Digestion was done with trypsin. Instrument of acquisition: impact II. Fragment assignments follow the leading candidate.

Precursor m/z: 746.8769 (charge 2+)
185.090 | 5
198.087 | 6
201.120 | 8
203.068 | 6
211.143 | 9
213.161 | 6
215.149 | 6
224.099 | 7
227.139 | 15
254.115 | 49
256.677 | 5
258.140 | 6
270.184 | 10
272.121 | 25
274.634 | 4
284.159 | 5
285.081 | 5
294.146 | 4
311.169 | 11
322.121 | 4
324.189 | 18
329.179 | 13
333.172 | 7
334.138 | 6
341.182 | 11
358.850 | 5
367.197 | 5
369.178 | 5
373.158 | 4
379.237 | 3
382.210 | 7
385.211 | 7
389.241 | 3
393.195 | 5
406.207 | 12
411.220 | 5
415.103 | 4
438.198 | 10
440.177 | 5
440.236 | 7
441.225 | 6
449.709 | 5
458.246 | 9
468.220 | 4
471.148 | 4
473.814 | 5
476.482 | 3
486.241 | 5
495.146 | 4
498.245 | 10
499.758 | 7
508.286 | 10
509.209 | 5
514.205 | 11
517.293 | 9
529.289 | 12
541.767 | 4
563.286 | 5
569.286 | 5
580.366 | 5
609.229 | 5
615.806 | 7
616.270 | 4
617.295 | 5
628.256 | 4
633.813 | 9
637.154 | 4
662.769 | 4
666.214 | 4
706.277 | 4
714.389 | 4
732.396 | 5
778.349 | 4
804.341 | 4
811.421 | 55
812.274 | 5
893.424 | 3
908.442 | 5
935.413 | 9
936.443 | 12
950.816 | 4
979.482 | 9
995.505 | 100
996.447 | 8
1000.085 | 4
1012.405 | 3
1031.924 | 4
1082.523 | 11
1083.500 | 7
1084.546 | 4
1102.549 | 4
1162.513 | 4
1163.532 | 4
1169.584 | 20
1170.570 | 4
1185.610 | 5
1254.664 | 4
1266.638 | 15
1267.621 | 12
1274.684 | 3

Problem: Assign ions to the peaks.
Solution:
mz,ion
458.246,y3 +PWR
529.289,y4 +A
811.421,y7 +PGQ
406.207,y7++
995.505,y9 +PS
1082.523,y10 +S
541.767,y10++
1169.584,y11 +S
1266.638,y12 +P
633.813,y12++
227.139,b2 +[Acetyl]-AL
324.189,b3 +P
411.220,b4 +S
440.236,y3-H2O
441.225,y3-NH3
254.115,internal PSS-H2O
272.121,internal PSS
369.178,internal PSSP

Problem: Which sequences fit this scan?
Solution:
- [Acetyl]-ALPSSPSPGQAPWR	99%

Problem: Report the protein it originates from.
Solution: Kynurenine formamidase (Afmid, M0RC77), residues 2 to 15.